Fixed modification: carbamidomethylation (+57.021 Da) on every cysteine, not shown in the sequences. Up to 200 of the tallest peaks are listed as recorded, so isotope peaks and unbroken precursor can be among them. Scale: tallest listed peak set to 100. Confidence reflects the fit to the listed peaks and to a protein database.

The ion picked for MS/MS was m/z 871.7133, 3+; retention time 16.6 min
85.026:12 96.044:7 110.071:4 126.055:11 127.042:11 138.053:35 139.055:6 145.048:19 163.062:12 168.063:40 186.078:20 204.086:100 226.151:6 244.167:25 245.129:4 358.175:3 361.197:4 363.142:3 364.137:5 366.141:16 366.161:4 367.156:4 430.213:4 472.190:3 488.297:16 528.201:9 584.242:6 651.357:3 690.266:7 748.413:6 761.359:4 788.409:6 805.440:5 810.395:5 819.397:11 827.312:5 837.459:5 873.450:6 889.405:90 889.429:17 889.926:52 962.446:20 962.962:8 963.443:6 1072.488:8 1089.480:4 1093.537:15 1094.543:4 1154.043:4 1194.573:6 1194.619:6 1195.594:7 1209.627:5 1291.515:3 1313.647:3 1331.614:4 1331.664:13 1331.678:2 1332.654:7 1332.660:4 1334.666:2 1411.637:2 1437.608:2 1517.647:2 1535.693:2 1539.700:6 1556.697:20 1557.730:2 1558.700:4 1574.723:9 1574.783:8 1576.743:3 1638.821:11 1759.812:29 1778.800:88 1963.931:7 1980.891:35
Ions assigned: {"244.17": "y2", "488.30": "y4", "651.36": "y5", "748.41": "y6", "1093.54": "y9", "1194.57": "y10", "1331.61": "y11", "827.31": "b7", "430.21": "y7-NH3++", "1313.65": "y11-H2O", "363.14": "b3-H2O", "364.14": "b3-NH3", "584.24": "b10-NH3++", "138.05": "HexNAc fragment", "168.06": "HexNAc-2H2O", "186.08": "HexNAc-H2O", "204.09": "HexNAc", "366.14": "HexHexNAc", "528.20": "Hex2HexNAc", "889.41": "Y1++", "962.45": "Y1+Fuc++", "1574.72": "Y0", "1980.89": "Y2", "245.13": "int. PF", "358.18": "int. PYP", "110.07": "immonium H", "139.06": "HexNAc fragment isotope", "962.96": "Y1+Fuc++ isotope", "1094.54": "y9 isotope", "1195.59": "y10 isotope"}
Candidate peptides:
1. ENHTGCQPYPFPK carrying about 1038 Da of N-glycan of unsettled composition (90%)

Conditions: Derived from Schistosoma haematobium. Cleavage enzyme: trypsin. What were the spectra measured on? TripleTOF 5600.